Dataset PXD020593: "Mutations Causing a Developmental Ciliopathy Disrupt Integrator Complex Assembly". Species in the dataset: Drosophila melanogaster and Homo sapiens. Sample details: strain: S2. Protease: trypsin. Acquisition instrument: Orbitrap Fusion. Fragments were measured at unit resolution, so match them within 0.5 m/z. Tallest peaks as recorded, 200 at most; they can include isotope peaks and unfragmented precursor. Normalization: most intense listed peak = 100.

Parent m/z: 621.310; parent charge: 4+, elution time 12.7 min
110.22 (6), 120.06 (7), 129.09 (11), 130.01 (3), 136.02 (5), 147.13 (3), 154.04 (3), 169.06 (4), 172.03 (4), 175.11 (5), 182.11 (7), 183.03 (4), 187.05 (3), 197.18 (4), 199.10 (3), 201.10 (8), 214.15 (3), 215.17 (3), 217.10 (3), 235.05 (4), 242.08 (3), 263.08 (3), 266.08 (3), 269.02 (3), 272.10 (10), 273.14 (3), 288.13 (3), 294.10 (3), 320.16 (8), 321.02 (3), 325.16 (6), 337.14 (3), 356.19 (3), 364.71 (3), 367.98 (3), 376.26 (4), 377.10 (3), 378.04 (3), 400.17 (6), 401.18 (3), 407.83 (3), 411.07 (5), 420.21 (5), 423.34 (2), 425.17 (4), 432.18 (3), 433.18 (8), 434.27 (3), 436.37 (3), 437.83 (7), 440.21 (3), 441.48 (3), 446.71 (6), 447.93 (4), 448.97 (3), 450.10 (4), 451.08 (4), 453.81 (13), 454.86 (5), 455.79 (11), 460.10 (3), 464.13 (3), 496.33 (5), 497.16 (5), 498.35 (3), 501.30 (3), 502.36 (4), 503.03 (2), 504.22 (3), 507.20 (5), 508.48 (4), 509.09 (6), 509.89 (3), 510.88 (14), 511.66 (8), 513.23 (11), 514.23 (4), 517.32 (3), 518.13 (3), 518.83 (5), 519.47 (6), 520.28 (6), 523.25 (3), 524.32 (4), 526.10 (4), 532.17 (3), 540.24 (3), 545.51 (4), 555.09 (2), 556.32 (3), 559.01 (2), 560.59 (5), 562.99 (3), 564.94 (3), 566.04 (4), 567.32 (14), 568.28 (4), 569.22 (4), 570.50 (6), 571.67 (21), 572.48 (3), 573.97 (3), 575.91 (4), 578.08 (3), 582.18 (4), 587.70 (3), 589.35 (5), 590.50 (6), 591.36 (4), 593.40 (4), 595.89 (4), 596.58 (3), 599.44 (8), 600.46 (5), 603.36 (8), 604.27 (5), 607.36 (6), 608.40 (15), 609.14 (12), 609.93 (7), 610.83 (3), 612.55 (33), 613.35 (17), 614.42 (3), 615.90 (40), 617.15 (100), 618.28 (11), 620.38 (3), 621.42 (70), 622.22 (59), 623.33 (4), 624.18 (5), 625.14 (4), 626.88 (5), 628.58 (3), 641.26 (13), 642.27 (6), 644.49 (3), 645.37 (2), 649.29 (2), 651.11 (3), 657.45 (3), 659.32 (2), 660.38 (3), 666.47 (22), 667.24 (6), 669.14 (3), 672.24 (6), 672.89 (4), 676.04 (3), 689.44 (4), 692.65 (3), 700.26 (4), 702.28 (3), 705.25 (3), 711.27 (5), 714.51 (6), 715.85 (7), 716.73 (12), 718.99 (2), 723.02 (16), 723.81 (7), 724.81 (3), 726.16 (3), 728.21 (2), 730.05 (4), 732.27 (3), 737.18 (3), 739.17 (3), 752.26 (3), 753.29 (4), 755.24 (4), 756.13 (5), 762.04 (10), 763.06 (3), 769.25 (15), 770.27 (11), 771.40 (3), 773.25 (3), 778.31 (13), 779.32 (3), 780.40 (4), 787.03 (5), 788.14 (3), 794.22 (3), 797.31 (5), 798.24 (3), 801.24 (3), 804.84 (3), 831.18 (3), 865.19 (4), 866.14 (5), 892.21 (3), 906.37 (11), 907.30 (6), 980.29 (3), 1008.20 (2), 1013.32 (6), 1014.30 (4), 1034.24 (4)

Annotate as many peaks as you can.
272.10: y2 +PR; 400.17: y3 +Q; 513.23: y4 +L; 641.26: y5 +Q; 769.25: y6 +Q; 906.37: y7 +H; 453.81: y7 2+; 615.90: y10 2+ +PVQ; 723.02: y12 2+ +LT; 762.04: y19 3+; 773.25: b7; 455.79: b8 2+ +H; 567.32: b10-H2O 2+ or y9 2+; 666.47: y11 2+ or b12-H2O 2+; 778.31: y13-NH3 2+ or y13-H2O 2+; 617.15: precursor-H2O 4+; 514.23: y4 13C; 642.27: y5 13C; 907.30: y7 13C

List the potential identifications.
QAHMMSSHQLTPVQHQQLQPR
Confidence: 0.99

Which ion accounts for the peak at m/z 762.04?
That peak, m/z 762.04, is y19 3+: the last 19 residues (HMMSSHQLTPVQHQQLQPR), charge 3+.